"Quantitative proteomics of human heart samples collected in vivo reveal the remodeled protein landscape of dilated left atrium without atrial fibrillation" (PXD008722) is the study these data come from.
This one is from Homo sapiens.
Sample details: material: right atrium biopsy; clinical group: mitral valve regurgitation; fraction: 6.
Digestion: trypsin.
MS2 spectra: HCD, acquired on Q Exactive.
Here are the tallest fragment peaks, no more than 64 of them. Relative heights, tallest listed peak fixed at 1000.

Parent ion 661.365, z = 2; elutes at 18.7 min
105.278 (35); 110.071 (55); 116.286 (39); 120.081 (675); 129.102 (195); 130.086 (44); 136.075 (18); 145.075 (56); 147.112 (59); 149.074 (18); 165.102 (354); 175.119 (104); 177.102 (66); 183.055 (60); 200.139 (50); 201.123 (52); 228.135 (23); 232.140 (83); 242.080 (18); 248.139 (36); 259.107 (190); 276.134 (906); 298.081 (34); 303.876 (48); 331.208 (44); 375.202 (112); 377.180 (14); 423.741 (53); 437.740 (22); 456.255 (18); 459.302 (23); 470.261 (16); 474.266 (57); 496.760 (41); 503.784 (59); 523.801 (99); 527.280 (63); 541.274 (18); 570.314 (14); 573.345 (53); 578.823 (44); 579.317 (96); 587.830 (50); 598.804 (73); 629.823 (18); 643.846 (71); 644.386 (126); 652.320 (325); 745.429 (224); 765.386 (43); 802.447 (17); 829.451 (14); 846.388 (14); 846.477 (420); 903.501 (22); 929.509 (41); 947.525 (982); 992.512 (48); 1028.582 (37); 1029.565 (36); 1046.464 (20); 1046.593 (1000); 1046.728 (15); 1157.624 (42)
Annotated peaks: 120.081 imm. F | 175.119 y1 | 200.139 internal QV-CO | 201.123 internal VT | 228.135 internal QV | 232.140 y2 | 248.139 a2 | 259.107 b2-NH3 | 276.134 b2 | 331.208 y3 | 375.202 b3 | 423.741 y8^2+ | 459.302 y4 | 474.266 y9^2+ | 523.801 y10^2+ | 573.345 y5 | 578.823 y11-H2O^2+ | 579.317 y11-NH3^2+ | 587.830 y11^2+ | 644.386 y6 | 745.429 y7 | 829.451 y8-NH3 | 846.477 y8 | 929.509 y9-H2O | 947.525 y9 | 1028.582 y10-H2O | 1029.565 y10-NH3 | 1046.593 y10 | 1157.624 y11-NH3
Top candidate: FQVTTTANKVGR (confident, 99%)
Chemical formula: C57H96N18O18
Calculated monoisotopic mass: 1320.7150 Da
Explained intensity: 74%
Bond coverage: 11 of 11
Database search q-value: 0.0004
Observed mass: 1320.715 Da
Stretches of unproven order: none